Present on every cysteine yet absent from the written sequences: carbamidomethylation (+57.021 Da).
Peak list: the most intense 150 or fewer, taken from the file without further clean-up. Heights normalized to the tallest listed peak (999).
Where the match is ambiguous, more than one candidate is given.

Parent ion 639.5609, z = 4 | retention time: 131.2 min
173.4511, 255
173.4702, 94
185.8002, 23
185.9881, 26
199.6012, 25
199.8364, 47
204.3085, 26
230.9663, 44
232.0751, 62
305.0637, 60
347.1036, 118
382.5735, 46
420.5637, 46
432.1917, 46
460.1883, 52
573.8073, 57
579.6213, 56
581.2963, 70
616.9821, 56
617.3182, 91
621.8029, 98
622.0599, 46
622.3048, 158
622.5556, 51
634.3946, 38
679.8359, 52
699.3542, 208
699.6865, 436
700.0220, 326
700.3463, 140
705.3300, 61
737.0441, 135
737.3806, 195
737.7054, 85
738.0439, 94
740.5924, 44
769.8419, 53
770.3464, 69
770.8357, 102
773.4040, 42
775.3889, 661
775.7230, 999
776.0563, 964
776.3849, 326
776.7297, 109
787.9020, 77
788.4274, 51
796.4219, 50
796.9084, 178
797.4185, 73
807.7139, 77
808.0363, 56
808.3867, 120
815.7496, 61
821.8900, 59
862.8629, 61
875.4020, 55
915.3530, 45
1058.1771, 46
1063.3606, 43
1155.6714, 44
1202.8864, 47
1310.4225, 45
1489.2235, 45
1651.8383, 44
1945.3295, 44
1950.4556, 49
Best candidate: ACDLPAWVHFPDTERAEWLNK
Confidence: fairly confident, 90%
Modified residues: only the fixed ones | Error: +3.2 ppm | Share of listed intensity explained: 62% | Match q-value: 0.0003 | Protein match: Extended synaptotagmin-2 (Esyt2, Q3TZZ7) | Residues: 104-124 | Taxon: Mus musculus | Neutral mass: 2554.214 Da | Order not shown by the fragments: P5-W7, H9-F10, P11-D12, T13-K21
Fragment ions: y9++ at 573.8073, y11++ at 679.8359, y13++ at 821.8900, y14+++ at 581.2963, y17+++ at 699.3542, y18+++ at 737.0441, y19+++ at 775.3889, y20++++ at 621.8029, b2 at 232.0751, b3 at 347.1036, b4 at 460.1883, b12++ at 705.3300, y10-H2O++ at 622.3048, a4 at 432.1917, y17+++ isotope at 699.6865, y17+++ 2nd isotope at 700.0220, y18+++ isotope at 737.3806, y19+++ isotope at 775.7230, y19+++ 2nd isotope at 776.0563, y19+++ 3rd isotope at 776.3849

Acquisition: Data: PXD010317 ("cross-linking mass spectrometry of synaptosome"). The biological source of the sample is Mus musculus. Recorded for this sample: run type: fraction series; strain: C57BL/6; material: cerebellum; extract: synaptosome fraction; treatment: DSSO cross-linking; fraction: SCX fraction 19. Enzymatic digestion was performed using trypsin. Measured on LTQ Orbitrap Elite (CID).